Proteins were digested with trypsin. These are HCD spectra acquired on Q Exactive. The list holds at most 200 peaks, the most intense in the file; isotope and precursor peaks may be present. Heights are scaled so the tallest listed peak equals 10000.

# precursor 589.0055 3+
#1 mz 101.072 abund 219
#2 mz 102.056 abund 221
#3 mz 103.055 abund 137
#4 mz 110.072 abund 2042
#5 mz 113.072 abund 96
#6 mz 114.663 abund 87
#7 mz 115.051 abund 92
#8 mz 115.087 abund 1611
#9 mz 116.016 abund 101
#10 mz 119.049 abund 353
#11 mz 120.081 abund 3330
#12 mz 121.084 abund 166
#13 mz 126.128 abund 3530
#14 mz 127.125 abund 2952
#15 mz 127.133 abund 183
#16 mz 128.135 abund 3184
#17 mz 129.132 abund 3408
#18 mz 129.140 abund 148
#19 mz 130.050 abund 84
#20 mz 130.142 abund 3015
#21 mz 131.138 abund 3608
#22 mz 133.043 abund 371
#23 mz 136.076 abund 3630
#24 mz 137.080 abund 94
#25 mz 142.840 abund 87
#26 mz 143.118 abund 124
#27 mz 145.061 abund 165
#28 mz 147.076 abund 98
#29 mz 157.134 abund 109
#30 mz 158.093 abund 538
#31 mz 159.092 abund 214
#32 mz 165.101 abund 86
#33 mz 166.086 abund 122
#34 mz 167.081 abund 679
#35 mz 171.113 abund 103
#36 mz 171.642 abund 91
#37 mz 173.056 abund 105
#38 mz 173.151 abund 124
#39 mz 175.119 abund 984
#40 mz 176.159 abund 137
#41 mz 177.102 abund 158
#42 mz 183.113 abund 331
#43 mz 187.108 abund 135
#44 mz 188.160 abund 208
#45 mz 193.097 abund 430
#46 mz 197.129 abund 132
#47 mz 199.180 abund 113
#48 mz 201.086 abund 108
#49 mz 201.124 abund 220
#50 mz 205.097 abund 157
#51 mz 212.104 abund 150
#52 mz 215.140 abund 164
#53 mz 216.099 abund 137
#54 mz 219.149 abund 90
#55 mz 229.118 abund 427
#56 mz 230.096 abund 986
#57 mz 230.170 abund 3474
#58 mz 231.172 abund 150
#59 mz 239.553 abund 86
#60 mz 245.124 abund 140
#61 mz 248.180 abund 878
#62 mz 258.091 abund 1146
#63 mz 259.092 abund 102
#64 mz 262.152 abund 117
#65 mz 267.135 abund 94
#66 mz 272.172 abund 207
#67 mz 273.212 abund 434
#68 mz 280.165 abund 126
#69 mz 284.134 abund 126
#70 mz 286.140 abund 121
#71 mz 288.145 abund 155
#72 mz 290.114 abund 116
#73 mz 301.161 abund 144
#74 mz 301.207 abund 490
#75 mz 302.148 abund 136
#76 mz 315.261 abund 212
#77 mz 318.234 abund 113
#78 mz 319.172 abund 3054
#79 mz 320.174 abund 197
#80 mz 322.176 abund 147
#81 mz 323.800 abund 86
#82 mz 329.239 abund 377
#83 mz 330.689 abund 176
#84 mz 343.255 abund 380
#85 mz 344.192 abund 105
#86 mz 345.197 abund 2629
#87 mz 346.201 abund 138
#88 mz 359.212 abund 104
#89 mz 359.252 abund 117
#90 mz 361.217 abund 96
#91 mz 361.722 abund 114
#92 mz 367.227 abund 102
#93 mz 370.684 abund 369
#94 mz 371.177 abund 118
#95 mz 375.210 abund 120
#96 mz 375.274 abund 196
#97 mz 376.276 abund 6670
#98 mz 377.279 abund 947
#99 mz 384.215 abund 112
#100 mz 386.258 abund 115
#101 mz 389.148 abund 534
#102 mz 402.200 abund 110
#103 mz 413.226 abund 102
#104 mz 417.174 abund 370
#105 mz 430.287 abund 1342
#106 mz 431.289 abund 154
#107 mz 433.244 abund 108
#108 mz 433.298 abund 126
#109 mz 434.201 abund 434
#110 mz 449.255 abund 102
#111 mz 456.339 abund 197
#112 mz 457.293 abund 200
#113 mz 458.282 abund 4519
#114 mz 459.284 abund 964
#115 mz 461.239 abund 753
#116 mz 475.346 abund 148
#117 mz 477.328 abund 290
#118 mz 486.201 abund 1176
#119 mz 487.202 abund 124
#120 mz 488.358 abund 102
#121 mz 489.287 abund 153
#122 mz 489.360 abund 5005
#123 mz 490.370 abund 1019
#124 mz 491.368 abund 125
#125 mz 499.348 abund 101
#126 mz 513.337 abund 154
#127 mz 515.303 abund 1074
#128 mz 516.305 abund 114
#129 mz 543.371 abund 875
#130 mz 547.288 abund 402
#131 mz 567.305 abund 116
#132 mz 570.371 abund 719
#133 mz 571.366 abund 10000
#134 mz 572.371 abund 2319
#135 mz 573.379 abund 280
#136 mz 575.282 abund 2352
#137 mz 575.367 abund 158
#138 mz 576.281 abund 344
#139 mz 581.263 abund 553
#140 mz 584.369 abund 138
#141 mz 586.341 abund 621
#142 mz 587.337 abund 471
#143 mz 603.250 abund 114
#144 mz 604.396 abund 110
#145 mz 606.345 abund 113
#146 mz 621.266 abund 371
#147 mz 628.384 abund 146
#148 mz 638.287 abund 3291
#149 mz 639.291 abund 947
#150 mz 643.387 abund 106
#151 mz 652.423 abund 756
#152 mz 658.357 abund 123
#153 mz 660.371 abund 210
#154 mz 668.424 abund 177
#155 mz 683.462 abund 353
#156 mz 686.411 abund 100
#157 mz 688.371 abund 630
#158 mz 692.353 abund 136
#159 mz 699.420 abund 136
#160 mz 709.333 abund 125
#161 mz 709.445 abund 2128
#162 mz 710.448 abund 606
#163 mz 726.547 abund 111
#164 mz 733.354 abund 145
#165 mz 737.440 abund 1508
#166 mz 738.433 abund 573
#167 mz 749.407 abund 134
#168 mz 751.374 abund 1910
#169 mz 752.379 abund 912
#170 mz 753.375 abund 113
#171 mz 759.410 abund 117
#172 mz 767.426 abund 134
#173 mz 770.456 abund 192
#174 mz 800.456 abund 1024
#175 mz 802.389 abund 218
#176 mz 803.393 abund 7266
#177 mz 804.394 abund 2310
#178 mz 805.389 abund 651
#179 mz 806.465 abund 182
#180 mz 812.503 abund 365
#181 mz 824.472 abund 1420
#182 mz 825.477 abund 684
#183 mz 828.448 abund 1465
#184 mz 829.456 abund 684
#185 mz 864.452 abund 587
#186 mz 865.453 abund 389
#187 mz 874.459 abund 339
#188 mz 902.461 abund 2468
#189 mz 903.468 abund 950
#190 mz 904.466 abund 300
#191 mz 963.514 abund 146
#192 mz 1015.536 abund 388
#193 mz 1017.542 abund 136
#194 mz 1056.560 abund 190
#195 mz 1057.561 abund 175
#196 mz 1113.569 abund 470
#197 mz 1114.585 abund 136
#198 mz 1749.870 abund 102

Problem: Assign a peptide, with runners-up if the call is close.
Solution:
1) [TMT6plex]-DILPC[Carbamidomethyl]LDGYLK[TMT6plex] | high, 99%

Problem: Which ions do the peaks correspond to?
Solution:
b3	571.366
y1	376.276
y2	489.360
b2	458.282
imm Y	136.076
reporter ion	131.138
reporter ion	126.128
tag ion	230.170
reporter ion	129.132
reporter ion	128.135
reporter ion	130.142
reporter ion	127.125
b1	345.197
b3 isotope	572.371
y4	709.445
b5	828.448
y5	824.472
a2	430.287
internal PC[Carbamidomethyl]LD	486.201
internal PC[Carbamidomethyl]	258.091
a5	800.456
internal PC[Carbamidomethyl]-CO	230.096
b2 isotope	459.284
y1 isotope	377.279
a3	543.371
y3	652.423
b5 isotope	829.456
y5 isotope	825.477
y4 isotope	710.448
internal C[Carbamidomethyl]LD	389.148
internal LD	229.118
imm C(cam)	133.043
b3 2nd isotope	573.379
internal LD-CO	201.124
b7	1056.560
reporter ion	127.133
y5-H2O	806.465
b4	668.424
b7 isotope	1057.561
internal DG-CO	145.061
a2 isotope	431.289
tag ion isotope	231.172
reporter ion	129.140
b1 isotope	346.201
internal PC[Carbamidomethyl]LD isotope	487.202
internal LDG	286.140
internal LPC[Carbamidomethyl]	371.177
y1-NH3	359.252
internal DG	173.056
internal PC[Carbamidomethyl] isotope	259.092
imm Y isotope	137.080

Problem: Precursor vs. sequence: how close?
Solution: theoretical_mz=589.0039; error=+2.8 ppm.

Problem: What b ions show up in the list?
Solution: b1, b2, b3, b4, b5 and b7.

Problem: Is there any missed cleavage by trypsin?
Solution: None were missed.